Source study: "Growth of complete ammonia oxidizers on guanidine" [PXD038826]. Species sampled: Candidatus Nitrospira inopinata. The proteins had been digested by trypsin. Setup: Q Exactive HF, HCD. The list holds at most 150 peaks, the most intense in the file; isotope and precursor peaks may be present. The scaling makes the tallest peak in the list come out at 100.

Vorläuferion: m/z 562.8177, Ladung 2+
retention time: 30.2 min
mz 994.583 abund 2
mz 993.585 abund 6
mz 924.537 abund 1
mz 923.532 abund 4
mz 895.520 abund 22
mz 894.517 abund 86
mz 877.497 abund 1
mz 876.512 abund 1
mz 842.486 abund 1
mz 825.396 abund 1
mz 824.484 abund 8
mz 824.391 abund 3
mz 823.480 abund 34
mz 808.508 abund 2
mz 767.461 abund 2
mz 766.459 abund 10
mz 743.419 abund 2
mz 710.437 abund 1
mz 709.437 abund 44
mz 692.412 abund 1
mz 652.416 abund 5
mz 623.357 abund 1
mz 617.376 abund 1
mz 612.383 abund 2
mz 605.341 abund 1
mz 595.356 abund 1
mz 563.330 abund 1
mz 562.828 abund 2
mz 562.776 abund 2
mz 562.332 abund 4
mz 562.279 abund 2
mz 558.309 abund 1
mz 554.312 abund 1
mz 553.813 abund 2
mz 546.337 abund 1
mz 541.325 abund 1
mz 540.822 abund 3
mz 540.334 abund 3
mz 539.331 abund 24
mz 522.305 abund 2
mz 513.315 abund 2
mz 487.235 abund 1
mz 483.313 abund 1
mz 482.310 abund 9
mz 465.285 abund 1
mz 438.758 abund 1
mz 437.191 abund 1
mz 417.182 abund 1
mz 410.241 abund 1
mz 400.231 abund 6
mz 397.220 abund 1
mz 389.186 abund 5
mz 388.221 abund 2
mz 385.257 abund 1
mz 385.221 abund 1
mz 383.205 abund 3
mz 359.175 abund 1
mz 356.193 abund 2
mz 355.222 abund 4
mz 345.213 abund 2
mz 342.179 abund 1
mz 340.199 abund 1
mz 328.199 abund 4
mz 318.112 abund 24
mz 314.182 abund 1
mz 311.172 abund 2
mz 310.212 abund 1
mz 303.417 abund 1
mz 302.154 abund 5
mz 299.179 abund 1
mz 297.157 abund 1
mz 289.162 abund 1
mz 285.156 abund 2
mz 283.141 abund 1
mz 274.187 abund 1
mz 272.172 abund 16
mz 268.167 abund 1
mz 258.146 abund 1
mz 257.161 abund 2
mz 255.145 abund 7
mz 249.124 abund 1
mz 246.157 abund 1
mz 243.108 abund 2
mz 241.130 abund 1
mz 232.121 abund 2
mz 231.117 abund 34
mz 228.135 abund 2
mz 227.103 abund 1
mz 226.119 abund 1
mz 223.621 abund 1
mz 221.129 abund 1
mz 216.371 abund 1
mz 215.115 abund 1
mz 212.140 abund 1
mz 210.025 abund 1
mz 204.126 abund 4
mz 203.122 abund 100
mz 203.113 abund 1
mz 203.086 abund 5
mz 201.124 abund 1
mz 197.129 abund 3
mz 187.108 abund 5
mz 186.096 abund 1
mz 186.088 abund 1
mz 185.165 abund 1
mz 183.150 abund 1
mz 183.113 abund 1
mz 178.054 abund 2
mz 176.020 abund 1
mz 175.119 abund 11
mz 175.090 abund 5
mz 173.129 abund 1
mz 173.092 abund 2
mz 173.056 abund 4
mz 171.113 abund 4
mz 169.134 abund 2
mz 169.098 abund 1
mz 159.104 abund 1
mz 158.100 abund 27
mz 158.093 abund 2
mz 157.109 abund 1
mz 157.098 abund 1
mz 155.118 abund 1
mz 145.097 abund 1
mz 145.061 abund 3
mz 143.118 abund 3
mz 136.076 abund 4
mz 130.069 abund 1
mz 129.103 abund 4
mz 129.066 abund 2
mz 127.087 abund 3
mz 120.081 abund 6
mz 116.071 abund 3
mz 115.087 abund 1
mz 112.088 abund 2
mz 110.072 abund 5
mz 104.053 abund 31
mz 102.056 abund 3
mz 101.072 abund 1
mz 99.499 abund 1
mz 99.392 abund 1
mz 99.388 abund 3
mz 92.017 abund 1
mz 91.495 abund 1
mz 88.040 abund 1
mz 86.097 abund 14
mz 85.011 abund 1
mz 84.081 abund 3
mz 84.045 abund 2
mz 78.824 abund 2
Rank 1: MVAGGGLGPLPR, probability 99%
Modified residues: none; Molecular formula: C49H85N15O13S; Error: +3.2 ppm; Matched intensity: 69%; Backbone bonds with an ion: 11 of 11; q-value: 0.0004; Protein: Putative Sulfite reductase, contains SirA-like domain (NITINOP_1273, A0A0S4KSR1); Taxon: Candidatus Nitrospira; Residues the ladder does not order: none
Marked peaks:
  175.12 y_1
  272.17 y_2
  385.26 y_3
  482.31 y_4
  539.33 y_5
  652.42 y_6
  709.44 y_7
  355.22 y_7++
  766.46 y_8
  823.48 y_9
  894.52 y_10
  993.59 y_11
  231.12 b_2
  302.15 b_3
  359.18 b_4
  157.11 y_1-H2O
  158.09 y_1-NH3
  255.15 y_2-NH3
  465.29 y_4-NH3
  522.31 y_5-NH3
  692.41 y_7-NH3
  877.50 y_10-NH3
  203.12 a_2
  553.81 prec-H2O++
  101.07 internal AG-CO
  129.07 internal AG
  143.12 internal VA-CO
  171.11 internal VA
  186.09 internal AGG
  228.14 internal VAG
  243.11 internal AGGG
  268.17 internal LGP
  285.16 internal VAGG
  86.10 imm. L/I
  104.05 imm. M
  112.09 imm. R-NH3
  204.13 a_2 iso1
  232.12 b_2 iso1
  483.31 y_4 iso1
  540.33 y_5 iso1
  554.31 prec-H2O++ iso1
  710.44 y_7 iso1
  767.46 y_8 iso1
  824.48 y_9 iso1
  895.52 y_10 iso1
  994.58 y_11 iso1